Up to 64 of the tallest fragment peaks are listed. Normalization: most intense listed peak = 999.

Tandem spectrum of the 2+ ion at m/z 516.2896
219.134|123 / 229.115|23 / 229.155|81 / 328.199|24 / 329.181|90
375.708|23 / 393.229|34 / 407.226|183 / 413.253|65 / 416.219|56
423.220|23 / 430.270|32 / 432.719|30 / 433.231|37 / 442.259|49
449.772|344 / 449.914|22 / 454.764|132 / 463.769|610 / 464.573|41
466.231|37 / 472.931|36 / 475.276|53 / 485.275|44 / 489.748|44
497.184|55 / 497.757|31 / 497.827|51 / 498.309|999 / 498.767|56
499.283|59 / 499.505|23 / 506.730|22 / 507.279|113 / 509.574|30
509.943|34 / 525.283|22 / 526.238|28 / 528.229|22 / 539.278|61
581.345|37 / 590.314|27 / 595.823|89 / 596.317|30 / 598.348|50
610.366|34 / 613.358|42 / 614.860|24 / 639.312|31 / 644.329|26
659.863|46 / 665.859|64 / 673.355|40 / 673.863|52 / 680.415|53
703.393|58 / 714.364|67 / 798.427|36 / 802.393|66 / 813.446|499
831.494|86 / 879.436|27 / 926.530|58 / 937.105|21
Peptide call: AEKLGGSAVIS
Reliability: 0.99
Mods: none; Monoisotopic mass: 1030.5659 Da; Precursor error: -1.2 ppm; From protein: Cofilin-1 (CFL1, P23528); Residues: 150-160; Taxon: Homo sapiens; Observed mass: 1030.565 Da; Stretches of unproven order: A1-E2, G6-V9
Peaks accounted for: 219.134 (y2), 329.181 (b3), 407.226 (b9++), 454.764 (b10-H2O++), 463.769 (b10++), 499.283 (b5), 507.279 (precursor-H2O++), 539.278 (b6-NH3), 590.314 (y7), 703.393 (y8), 813.446 (b9), 831.494 (y9), 926.530 (b10)

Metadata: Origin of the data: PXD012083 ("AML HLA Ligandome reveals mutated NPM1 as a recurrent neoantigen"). Species sampled: Homo sapiens. Sample details: material: peripheral blood mononuclear cells; clinical group: acute myeloid leukemia; extract: HLA-bound peptides (immunoprecipitation). Note that the peptides were measured with no protease digestion. The method of fragmentation was CID.